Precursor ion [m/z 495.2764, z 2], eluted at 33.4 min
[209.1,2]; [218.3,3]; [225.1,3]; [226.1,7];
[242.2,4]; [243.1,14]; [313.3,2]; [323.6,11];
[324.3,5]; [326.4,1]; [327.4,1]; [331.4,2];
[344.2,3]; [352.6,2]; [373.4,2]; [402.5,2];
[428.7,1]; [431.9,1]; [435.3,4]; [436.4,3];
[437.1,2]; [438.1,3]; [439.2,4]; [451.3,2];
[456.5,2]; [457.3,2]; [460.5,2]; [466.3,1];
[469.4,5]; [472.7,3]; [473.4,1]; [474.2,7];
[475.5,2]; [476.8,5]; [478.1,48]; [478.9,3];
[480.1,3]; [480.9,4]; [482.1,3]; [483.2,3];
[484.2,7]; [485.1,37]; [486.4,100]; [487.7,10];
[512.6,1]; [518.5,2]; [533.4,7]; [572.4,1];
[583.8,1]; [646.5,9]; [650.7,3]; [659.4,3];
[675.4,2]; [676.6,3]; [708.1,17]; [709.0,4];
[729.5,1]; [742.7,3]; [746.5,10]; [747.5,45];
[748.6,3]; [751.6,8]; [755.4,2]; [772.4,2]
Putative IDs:
1) NQTIMAIAK 99%
Explained intensity: 46%
Bonds covered: 5 of 8
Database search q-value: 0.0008
Species: Magallana gigas
Residues the ladder does not order: N1-Q2, M5-A6, A8-K9
Peaks accounted for:
ion	m/z
precursor-H2O++	486.4
y7	747.5
b2	243.1
y6++	323.6
y6	646.5
y5	533.4
b2-NH3	226.1
b4-H2O	439.2
y7 13C	748.6
b2-H2O	225.1
b3	344.2
b6	659.4
y2	218.3
y3-H2O	313.3

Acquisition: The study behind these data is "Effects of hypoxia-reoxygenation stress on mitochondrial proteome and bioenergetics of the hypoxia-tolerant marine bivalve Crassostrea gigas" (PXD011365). The sample was sourced from Magallana gigas. The proteins were cleaved with trypsin. Spectra were acquired by CID fragmentation. Fragment tolerance: 0.5 m/z.